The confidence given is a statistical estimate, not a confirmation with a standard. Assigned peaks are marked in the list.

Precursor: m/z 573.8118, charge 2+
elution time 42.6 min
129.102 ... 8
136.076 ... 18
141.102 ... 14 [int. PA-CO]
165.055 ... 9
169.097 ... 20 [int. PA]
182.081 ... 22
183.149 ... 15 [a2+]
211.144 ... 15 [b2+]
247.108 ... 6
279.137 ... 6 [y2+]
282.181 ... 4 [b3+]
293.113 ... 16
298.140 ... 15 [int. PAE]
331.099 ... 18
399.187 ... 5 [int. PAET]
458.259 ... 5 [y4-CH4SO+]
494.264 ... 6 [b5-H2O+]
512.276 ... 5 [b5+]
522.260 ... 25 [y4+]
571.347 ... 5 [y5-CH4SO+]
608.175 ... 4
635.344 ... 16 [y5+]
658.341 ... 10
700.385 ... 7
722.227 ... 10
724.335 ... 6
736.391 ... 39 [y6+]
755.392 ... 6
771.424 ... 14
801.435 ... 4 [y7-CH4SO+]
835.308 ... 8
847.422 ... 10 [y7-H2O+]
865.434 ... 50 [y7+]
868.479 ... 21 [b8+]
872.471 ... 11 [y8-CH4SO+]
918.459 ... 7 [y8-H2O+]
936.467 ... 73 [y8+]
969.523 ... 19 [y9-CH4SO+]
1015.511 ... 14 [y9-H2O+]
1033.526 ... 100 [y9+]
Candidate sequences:
- LPAETIKDLM(ox) 99%
Molecular formula: C50H87N11O17S
Monoisotopic mass: 1145.6002 Da
Precursor error: +7.7 ppm
Intensity explained: 76%
Bonds covered: 7 of 9
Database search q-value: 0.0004
Organism: Homo sapiens
Neutral mass: 1145.609 Da

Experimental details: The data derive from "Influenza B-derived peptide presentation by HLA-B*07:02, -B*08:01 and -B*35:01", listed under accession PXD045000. Sample from Homo sapiens. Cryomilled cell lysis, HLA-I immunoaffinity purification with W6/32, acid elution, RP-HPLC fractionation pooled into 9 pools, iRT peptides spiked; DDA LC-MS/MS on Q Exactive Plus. Experimental condition: strain: C1R.B*35:01; material: B-lymphoblastoid cells; genotype: transfected with HLA-B*35:01; treatment: uninfected; extract: HLA class I peptides immunopurified with W6/32 antibody; fraction: pool 5. Was there a digestion step? No, the peptides were measured without protease treatment.